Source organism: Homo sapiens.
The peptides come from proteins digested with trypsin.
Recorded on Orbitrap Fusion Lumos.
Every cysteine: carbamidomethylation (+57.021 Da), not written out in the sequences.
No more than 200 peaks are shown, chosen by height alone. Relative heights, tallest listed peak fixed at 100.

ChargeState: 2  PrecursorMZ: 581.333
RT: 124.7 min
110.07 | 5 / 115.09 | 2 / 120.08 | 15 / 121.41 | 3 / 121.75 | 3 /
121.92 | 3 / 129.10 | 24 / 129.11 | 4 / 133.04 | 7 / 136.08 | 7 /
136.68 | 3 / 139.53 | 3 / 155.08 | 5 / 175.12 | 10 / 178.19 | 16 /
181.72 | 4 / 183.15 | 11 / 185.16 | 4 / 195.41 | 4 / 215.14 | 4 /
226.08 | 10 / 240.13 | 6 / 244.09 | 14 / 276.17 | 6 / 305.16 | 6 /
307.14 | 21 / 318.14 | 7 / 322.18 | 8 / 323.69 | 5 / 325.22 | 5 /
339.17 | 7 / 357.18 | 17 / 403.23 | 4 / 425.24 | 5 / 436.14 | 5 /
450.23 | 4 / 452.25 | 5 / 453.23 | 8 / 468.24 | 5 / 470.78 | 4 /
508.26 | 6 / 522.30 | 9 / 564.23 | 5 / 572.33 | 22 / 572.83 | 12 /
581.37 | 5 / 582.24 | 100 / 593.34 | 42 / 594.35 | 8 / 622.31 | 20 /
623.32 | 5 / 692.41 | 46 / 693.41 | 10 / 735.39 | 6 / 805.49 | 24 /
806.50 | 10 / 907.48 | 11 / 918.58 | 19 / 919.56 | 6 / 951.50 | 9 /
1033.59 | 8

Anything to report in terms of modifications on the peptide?
Negative.

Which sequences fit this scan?
* QDLLVASLFR (confidence 0.99)

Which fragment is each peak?
692.41 is y6, 593.34 is y5, 805.49 is y7, 572.33 is parent-H2O 2+, 918.58 is y8, 357.18 is b3, 120.08 is F immonium, 244.09 is b2, 572.83 is parent-H2O 2+ isotope, 806.50 is y7 isotope, 226.08 is b2-H2O, 693.41 is y6 isotope, 175.12 is y1, 522.30 is y4, 594.35 is y5 isotope, 1033.59 is y9, 453.23 is b4-NH3, 322.18 is y2, 339.17 is b3-H2O, 305.16 is y2-NH3, 452.25 is b4-H2O, 129.11 is R immonium
Likely also present: FKPGYLEATLNWFR (3+), giving 276.17 is b2, 508.26 is y3, 622.31 is y4, 735.39 is y5, 907.48 is y7